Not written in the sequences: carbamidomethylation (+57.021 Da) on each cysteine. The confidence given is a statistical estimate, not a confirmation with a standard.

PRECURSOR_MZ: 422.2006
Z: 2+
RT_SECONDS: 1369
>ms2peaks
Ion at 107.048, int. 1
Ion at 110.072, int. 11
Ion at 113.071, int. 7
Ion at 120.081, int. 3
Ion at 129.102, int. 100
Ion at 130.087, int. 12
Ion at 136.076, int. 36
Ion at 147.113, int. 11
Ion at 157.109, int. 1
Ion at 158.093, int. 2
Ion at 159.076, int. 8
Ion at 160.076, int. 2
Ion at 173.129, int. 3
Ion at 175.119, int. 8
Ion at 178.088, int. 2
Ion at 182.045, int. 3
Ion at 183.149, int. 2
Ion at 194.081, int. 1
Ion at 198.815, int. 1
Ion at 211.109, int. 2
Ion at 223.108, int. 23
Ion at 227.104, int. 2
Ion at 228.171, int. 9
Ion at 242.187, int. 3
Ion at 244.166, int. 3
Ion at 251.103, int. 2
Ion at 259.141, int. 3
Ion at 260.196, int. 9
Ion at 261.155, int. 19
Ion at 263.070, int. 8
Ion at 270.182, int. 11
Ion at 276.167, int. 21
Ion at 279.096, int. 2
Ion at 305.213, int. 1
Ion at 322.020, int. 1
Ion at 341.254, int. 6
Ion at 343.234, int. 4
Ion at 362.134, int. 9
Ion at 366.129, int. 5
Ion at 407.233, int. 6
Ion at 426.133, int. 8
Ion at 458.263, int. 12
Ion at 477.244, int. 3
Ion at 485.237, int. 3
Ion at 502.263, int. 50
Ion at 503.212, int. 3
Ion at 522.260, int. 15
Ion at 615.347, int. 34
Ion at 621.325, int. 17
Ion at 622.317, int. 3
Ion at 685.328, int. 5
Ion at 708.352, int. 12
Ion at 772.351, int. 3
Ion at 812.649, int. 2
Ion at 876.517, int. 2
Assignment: ASYDM(ox)IK (confidence 99%)
Formula: C36H58N8O13S
Calculated mass: 842.3844 Da
Matched intensity: 47%
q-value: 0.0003
Measured neutral mass: 842.387 Da
Residues the ladder does not order: none
Annotation:
129.10  y1-H2O
130.09  y1-NH3
136.08  immonium Y
147.11  y1
159.08  b2
242.19  y2-H2O
260.20  y2
343.23  y3-CH4SO
407.23  y3
458.26  y4-CH4SO
522.26  y4
621.33  y5-CH4SO
685.33  y5
708.35  y6-CH4SO
772.35  y6

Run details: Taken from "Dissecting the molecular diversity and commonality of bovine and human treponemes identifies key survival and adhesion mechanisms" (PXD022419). Conditions of this sample: organism: Treponema pedis; material: cell pellet. Peptides were produced with trypsin as the protease. The experiment used Q Exactive as its mass spectrometer.